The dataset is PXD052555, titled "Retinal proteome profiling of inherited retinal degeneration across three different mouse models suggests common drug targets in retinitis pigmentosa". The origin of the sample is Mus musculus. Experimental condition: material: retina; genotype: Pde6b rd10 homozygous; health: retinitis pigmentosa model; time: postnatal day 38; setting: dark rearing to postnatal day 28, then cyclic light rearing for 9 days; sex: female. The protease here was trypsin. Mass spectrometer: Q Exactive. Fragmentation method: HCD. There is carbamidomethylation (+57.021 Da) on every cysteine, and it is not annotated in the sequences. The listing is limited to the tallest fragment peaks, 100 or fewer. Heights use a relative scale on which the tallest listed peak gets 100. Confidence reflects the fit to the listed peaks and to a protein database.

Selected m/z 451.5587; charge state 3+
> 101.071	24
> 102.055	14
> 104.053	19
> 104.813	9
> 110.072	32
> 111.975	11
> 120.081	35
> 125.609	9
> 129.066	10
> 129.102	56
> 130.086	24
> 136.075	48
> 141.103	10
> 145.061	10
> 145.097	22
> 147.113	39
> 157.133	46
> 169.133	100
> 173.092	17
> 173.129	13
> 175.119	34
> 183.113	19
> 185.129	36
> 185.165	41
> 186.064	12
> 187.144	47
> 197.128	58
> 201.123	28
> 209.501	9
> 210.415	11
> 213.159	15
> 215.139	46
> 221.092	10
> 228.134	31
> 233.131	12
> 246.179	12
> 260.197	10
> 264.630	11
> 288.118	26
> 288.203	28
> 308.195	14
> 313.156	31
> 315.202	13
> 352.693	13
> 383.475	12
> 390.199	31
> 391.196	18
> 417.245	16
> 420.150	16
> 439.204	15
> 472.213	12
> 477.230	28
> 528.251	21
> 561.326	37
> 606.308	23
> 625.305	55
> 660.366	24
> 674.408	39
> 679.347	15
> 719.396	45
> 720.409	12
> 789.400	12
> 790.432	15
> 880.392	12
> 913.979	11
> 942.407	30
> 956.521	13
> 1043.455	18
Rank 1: PVLTADMPHSER - near certain
Explained intensity: 28%
From protein: A-kinase anchor protein 12 (Akap12, Q9WTQ5)
Organism: Mus musculus
Observed mass: 1351.654 Da
Peak annotations: 102.055 (Imm-E) | 104.053 (Imm-M) | 110.072 (Imm-H) | 169.133 (a2) | 175.119 (y1) | 197.128 (b2) | 264.630 (y4 2+) | 288.118 (TAD internal) | 313.156 (y5 2+) | 391.196 (y3) | 528.251 (y4) | 625.305 (y5) | 942.407 (y8) | 1043.455 (y9)